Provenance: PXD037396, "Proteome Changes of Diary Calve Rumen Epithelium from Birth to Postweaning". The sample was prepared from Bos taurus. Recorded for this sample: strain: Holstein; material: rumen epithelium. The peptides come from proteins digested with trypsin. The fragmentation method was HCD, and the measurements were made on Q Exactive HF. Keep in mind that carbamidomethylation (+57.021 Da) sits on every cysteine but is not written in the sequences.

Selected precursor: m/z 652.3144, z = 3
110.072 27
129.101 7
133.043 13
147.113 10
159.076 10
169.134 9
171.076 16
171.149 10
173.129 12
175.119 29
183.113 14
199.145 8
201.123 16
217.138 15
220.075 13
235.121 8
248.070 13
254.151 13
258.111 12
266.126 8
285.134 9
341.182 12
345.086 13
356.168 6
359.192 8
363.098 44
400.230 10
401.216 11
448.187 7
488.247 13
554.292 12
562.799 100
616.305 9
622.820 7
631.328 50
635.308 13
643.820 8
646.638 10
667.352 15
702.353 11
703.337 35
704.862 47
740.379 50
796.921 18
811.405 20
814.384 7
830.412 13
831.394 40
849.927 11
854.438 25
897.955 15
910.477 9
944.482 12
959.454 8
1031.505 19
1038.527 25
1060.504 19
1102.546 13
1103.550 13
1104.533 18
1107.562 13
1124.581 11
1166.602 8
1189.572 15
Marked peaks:
m/z 175.119: y(1) +R
m/z 400.230: y(3) +PQ
m/z 1124.581: y(10)
m/z 562.799: y(10) 2+
m/z 631.328: y(11) 2+ +H
m/z 704.862: y(12) 2+ +F
m/z 740.379: y(13) 2+ +A
m/z 796.921: y(14) 2+ +L
m/z 854.438: y(15) 2+ +D
m/z 897.955: y(16) 2+ +S
m/z 248.070: b(2) +CS
m/z 363.098: b(3) +D
m/z 1107.562: y(10)-NH3
m/z 554.292: y(10)-NH3 2+
m/z 622.820: y(11)-NH3 2+
m/z 345.086: b(3)-H2O
m/z 133.043: a(1)
m/z 220.075: a(2)
m/z 646.638: parent-NH3 3+
m/z 285.134: internal-FH
m/z 110.072: immonium H
Sequences that fit:
* CSDLAFHPTQNAGRPQR 0.99
Mods: only the fixed ones
Calculated monoisotopic mass: 1953.9228 Da
Matched intensity: 49%
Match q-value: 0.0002
Observed mass: 1953.921 Da
Order taken from the database: P8-R14, P15-Q16
Probable co-eluting peptide: ISASLQSQSPER, charge 2, m/z 651.84; its peaks: b(2) 201.123, b(4) 359.192, y(3) 401.216, y(4) 488.247, y(5) 616.305, y(6) 703.337, y(7) 831.394, y(8) 944.482, y(9) 1031.505, y(10) 1102.546, y(11) 1189.572